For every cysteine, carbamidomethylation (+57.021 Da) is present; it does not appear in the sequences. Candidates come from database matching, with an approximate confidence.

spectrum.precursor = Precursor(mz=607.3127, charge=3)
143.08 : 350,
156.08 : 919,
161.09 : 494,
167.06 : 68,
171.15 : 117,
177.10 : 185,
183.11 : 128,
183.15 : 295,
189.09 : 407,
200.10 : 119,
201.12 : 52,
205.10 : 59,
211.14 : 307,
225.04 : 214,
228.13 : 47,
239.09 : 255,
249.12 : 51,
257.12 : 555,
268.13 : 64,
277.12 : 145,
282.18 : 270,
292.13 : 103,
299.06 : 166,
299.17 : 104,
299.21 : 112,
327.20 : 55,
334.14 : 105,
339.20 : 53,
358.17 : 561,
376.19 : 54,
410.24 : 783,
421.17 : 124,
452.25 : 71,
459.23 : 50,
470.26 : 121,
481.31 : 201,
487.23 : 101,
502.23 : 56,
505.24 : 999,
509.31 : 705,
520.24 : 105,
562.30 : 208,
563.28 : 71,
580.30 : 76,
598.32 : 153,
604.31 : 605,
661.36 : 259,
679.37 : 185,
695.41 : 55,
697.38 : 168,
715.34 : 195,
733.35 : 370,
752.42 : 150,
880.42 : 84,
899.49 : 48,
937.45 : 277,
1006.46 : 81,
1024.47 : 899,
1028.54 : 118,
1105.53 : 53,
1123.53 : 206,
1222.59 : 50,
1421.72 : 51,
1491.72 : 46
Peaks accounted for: y1 +H at 156.08; y2 +T at 257.12; y3 +T at 358.17; y4 +F at 505.24; y5 +V at 604.31; y6 +E at 733.35; y7 +F at 880.42; y8 +G at 937.45; y9 +S at 1024.47; y10 +V at 1123.53; y11 +V at 1222.59; y13 +AQ at 1421.72; b2 +ST at 189.09; b5 +PLA at 470.26; b6 +Q at 598.32; b7 +V at 697.38; y4-H2O at 487.23; y6-H2O at 715.34; y9-H2O at 1006.46; y10-H2O at 1105.53; b3-H2O at 268.13; b5-H2O at 452.25; b6-H2O at 580.30; b7-H2O at 679.37; a2 at 161.09; int GF-CO at 177.10; int PL-CO at 183.15; int AQ at 200.10; int GF at 205.10; int PL at 211.14; int QV at 228.13; int FT at 249.12; int FE at 277.12; int PLA at 282.18; int SGF at 292.13; int AQV at 299.17; int QVV at 327.20; int GFE at 334.14; int FEV at 376.19; int PLAQ at 410.24; int SGFE at 421.17; int PLAQV at 509.31
Interpretation: STPLAQVVSGFEVFTTH, almost certain, 99%
Theoretical neutral mass: 1818.9152 Da
Mass error: +0.6 ppm
Protein's organism: Sordaria macrospora
Neutral mass: 1818.916 Da
Termini: one end was not made by the enzyme
Stretches of unproven order: S1-T2, P3-L4

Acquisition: Species of origin: Sordaria macrospora. Sample conditions: strain: R19027 (wild type); genotype: wild type; genome: PRJNA391581; material: mycelium; time: 7 days; medium: BMM liquid medium; method: trypsin digestion, pH 8. The protease used was trypsin.